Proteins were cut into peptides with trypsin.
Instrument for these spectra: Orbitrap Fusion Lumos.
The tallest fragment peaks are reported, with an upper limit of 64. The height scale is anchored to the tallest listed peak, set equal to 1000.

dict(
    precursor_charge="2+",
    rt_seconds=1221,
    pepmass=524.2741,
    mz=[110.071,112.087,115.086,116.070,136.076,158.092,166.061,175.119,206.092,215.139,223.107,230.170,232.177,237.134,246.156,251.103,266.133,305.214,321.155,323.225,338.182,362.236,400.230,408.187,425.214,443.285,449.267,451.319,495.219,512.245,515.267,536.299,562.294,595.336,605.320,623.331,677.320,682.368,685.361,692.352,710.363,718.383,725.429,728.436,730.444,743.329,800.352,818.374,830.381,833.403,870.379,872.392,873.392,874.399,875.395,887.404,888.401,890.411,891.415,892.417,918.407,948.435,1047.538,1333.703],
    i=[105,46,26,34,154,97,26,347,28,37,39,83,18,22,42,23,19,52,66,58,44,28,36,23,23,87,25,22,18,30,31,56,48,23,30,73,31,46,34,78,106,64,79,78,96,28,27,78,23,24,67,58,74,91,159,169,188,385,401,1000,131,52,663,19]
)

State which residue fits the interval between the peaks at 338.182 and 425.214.
Gap of 87.032 observed, consistent with residue mass 87.032 for serine (S).

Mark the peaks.
175.119 [y1 +R]; 338.182 [y2 +Y]; 425.214 [y3 +S]; 512.245 [y4 +S]; 362.236 [b1 +[TMTpro]-G]; 449.267 [b2 +S]; 536.299 [b3 +S]; 623.331 [b4 +S]; 710.363 [b5 +S]; 158.092 [y1-17]; 321.155 [y2-17]; 408.187 [y3-17]; 495.219 [y4-17]; 605.320 [b4-18]; 692.352 [b5-18]; 595.336 [a4]; 682.368 [a5]; 515.267 [parent-18^2]; 1047.538 [parent]; 112.087 [imm(R-17)]; 136.076 [imm(Y)]; 305.214 [intact tag]

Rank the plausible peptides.
[TMTpro]-GSSSSYR (99%)

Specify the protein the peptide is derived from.
Keratin, type II cytoskeletal 73 (Krt73, Q6NXH9), residues 26 to 32 (not unique: other genes encoding it, 2).

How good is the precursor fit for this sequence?
Taking 524.2731 as the calculated m/z, the error equals +1.8 ppm.

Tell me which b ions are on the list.
b1, b2, b3, b4 and b5.

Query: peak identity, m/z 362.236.
mz=362.236; ion=b1; description=the first residue (G), charge 1+